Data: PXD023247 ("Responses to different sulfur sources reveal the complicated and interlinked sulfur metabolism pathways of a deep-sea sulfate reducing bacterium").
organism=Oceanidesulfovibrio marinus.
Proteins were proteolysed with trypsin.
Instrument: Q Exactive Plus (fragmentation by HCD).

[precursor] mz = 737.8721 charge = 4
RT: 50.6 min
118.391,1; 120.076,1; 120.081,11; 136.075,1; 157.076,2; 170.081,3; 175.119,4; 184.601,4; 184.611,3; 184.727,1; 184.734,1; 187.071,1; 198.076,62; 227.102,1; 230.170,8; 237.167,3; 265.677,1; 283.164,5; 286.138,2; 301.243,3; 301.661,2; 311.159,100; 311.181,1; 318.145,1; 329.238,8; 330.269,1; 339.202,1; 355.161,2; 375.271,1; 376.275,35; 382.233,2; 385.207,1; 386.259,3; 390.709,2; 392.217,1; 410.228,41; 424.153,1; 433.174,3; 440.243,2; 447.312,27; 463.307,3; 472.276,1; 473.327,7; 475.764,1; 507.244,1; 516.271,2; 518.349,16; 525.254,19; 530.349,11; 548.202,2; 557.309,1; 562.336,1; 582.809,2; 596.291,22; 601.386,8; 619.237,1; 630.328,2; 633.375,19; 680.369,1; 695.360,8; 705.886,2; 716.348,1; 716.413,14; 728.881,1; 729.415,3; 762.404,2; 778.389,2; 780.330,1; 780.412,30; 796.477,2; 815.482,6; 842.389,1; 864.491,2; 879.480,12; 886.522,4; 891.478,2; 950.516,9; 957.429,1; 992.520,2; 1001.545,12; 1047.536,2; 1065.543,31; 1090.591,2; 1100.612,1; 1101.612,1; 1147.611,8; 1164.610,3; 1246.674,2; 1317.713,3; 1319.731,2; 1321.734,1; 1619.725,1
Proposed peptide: [TMT6plex]-AFDASGLTGM[Oxidation]FM[Oxidation]EPEQGGFLAGPK[TMT6plex], 0.90
Modified residues: a TMT 6/10/11-plex tag on the N-terminus, oxidation on M10, oxidation on M12 and a TMT 6/10/11-plex tag on K24
Chemical formula: C126[13C]8H204N28[15N]2O40S2
Observed mass: 2947.459 Da
Fragment ions:
ion	m/z
y1	376.275
imm. F	120.081
y3	530.349
whole tag	230.170
y4	601.386
y2	473.327
y2²⁺	237.167
b6	778.389
b8	992.520
b7	891.478
b13	1619.725
y3²⁺	265.677